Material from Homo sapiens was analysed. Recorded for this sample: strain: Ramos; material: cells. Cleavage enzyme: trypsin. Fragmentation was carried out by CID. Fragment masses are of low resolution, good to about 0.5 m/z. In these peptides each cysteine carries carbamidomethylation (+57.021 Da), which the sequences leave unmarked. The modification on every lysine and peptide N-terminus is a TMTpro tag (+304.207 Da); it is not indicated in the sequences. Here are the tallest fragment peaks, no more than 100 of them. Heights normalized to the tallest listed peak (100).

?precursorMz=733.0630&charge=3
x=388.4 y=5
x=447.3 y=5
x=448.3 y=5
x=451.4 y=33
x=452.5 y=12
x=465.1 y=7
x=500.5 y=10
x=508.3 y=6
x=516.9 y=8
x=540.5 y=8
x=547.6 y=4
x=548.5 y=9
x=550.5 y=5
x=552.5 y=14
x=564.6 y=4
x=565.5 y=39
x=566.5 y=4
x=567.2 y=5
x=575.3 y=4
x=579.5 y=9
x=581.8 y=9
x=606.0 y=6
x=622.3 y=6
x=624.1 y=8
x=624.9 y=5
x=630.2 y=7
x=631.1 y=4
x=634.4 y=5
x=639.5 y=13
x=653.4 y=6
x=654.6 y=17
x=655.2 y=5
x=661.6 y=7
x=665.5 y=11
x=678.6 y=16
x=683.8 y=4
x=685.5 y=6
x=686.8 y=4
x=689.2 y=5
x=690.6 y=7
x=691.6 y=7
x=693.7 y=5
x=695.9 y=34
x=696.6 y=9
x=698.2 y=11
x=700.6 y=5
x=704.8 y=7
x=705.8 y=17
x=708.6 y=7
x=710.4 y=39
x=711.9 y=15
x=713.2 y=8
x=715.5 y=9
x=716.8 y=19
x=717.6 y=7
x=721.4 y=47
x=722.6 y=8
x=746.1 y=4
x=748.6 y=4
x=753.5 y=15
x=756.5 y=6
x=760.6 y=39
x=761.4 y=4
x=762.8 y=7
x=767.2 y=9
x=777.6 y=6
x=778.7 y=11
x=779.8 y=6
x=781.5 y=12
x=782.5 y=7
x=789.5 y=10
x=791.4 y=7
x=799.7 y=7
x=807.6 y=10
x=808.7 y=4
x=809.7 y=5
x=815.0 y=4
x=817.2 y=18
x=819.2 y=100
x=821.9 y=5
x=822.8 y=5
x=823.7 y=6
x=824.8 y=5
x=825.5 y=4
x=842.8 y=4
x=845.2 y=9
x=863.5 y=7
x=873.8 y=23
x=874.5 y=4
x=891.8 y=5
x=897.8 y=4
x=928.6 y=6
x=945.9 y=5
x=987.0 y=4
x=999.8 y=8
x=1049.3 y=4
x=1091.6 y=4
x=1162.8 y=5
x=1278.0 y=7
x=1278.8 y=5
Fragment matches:
y1 451.4
y2 565.5
y3 678.6
y4 807.6
y12 2+ 873.8
b5 928.6
b6 2+ 500.5
b7 1162.8
b7 2+ 581.8
b8 2+ 639.5
b9 2+ 695.9
b10 2+ 760.6
b11 2+ 817.2
y2-NH3 548.5
y3-NH3 661.6
y4-H2O 789.5
b4-H2O 781.5
y1 M+1 452.5
y2 M+1 566.5
b4-H2O M+1 782.5
y4 M+1 808.7
Match: M[+15.9949]FTVEAYDIELNK
Confidence: confident, 99%
Next best: nothing close
Modifications: oxidation on M1 | Theoretical neutral mass: 2196.1634 Da | Mass error: +1.7 ppm | Backbone bonds with an ion: 9 of 12 | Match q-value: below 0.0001 | Protein: Kelch repeat and BTB domain-containing protein 8 (KBTBD8, Q8NFY9) | Residues: 496-508 | Observed mass: 2196.167 Da